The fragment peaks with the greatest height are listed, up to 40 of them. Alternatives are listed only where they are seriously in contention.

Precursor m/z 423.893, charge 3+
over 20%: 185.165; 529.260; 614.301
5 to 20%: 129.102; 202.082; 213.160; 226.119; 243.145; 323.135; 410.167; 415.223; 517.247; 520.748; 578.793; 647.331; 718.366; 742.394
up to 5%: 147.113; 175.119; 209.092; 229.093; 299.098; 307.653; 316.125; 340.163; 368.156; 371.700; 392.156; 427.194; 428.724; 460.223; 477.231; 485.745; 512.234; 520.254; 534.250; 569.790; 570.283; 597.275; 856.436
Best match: IVSNNKPGGNNR
Posterior probability: 0.99
Matched intensity: 79% | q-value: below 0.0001 | Protein match: Translation initiation factor IF-2 (infB, F0RCH9) | Position in protein: 275-286 | Observed mass: 1268.657 Da | Order not shown by the fragments: G9-N11
Peak assignments: 175.119 is y1, 460.223 is y4, 517.247 is y5, 614.301 is y6, 307.653 is y6^2, 742.394 is y7, 371.700 is y7^2, 856.436 is y8, 428.724 is y8^2, 485.745 is y9^2, 529.260 is y10^2, 578.793 is y11^2, 213.160 is b2, 597.275 is y6-NH3, 477.231 is y9-NH3^2, 520.254 is y10-H2O^2, 520.748 is y10-NH3^2, 569.790 is y11-H2O^2, 570.283 is y11-NH3^2, 185.165 is a2, 202.082 is internal SN, 229.093 is internal NN, 243.145 is internal NK, 316.125 is internal SNN

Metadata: The study's record names Cellulophaga lytica and Pseudosulfitobacter pseudonitzschiae. Conditions of this sample: material: cells from agar colonies; medium: RMAR agar (1.2% agar). Proteolysis was carried out with trypsin. The fragmentation method was HCD, and the measurements were made on Orbitrap Exploris 480.